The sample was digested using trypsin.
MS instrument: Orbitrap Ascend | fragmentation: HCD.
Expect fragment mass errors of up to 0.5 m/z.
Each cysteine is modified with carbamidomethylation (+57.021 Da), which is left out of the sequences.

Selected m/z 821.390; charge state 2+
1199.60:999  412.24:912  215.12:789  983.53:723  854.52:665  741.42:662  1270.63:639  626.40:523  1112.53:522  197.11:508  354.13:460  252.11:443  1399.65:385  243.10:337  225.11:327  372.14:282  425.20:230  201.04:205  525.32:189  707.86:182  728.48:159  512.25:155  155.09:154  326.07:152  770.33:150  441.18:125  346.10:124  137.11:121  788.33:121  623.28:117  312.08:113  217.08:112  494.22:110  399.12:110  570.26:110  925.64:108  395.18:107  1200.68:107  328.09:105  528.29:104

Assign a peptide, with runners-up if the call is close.
ELEASEELDTICPK(+8)
Certainty: 99%
Next best: none found

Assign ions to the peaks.
155.09 y1; 252.11 y2; 412.24 y3; 525.32 y4; 626.40 y5; 741.42 y6; 854.52 y7; 983.53 y8; 1112.53 y9; 1199.60 y10; 1270.63 y11; 1399.65 y12; 243.10 b2; 372.14 b3; 788.33 b7; 137.11 y1-H2O; 395.18 y3-NH3; 225.11 b2-H2O; 354.13 b3-H2O; 425.20 b4-H2O; 512.25 b5-H2O; 770.33 b7-H2O; 215.12 a2; 1200.68 y10 isotope

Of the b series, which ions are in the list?
b2, b3 and b7.

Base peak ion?
The peak at m/z 1199.60 is the ion y10, which here means the last 10 residues (SEELDTICPK), charge 1+.

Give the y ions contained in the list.
y1, y2, y3, y4, y5, y6, y7, y8, y9, y10, y11 and y12.